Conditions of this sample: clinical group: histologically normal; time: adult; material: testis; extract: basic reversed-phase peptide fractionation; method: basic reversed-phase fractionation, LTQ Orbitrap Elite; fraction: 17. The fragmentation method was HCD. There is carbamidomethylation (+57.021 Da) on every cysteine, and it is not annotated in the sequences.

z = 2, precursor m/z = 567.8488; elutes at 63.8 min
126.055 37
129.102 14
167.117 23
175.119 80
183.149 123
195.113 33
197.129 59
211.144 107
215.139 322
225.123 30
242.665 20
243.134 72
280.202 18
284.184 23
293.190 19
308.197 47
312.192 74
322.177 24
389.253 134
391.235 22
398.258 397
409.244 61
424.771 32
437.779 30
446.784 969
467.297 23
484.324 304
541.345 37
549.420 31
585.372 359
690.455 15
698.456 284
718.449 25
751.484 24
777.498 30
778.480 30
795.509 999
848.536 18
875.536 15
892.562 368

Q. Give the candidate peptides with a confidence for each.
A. ELPPLTPVLR (confidence 0.90)

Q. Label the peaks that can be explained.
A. {"175.119": "y(1)", "484.324": "y(4)", "585.372": "y(5)", "293.190": "y(5)(2+)", "698.456": "y(6)", "795.509": "y(7)", "398.258": "y(7)(2+)", "892.562": "y(8)", "446.784": "y(8)(2+)", "243.134": "b(2)", "467.297": "y(4)-17", "284.184": "y(5)-18(2+)", "777.498": "y(7)-18", "778.480": "y(7)-17", "389.253": "y(7)-18(2+)", "875.536": "y(8)-17", "437.779": "y(8)-18(2+)", "225.123": "b(2)-18", "322.177": "b(3)-18", "215.139": "a(2)", "312.192": "a(3)", "167.117": "PP-28 internal", "183.149": "LP-28 internal", "195.113": "PP internal", "197.129": "PV internal", "211.144": "LP internal", "308.197": "LPP internal", "409.244": "PPLT internal"}

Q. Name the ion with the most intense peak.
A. What appears at m/z 795.509 is y(7), namely the last 7 residues (PLTPVLR), charge 1+.

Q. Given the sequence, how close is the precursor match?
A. The calculated m/z is 567.8477, so the error is +1.9 ppm.